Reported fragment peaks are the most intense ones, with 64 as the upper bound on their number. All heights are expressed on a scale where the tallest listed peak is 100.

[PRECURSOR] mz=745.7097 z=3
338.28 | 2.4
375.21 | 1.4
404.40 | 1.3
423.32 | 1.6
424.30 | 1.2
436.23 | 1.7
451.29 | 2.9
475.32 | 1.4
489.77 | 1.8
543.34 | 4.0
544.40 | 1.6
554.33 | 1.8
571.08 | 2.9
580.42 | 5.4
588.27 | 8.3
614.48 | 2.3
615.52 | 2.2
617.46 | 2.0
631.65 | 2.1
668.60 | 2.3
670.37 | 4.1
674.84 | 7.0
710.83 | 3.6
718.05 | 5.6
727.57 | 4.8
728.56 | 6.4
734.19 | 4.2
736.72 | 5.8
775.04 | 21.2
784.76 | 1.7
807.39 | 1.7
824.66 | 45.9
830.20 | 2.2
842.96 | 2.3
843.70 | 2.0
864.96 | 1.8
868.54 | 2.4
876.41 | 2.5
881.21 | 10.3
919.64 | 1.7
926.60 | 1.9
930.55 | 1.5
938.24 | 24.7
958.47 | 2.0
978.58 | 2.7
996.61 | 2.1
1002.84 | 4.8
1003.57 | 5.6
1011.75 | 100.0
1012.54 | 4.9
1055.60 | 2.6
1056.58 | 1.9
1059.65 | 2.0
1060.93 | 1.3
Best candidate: [Carbamidomethyl]-GVFNLVNGDGAGVGNPLSEHPK
Reliability: leaning
Lower-ranked matches: none found
Precursor neutral mass: 2234.107 Da
Peak assignments:
* 588.27 = b5
* 670.37 = b6-NH3
* 718.05 = y15²⁺
* 775.04 = y16²⁺
* 824.66 = y17²⁺
* 881.21 = y18²⁺
* 938.24 = y19²⁺
* 978.58 = y9
* 996.61 = b20²⁺
* 1011.75 = y20²⁺
* 1059.65 = y10-H2O

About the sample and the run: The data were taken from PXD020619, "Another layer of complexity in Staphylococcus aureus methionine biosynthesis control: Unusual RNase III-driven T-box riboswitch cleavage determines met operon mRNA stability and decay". This one is from Staphylococcus aureus subsp. aureus str. Newman. Recorded for this sample: strain: Newman; material: cells; medium: chemically defined medium without methionine; treatment: methionine addition after methionine deprivation; dose: 10 mM methionine. Cleavage enzyme: trypsin. MS2 resolution: low (0.5 m/z tolerance).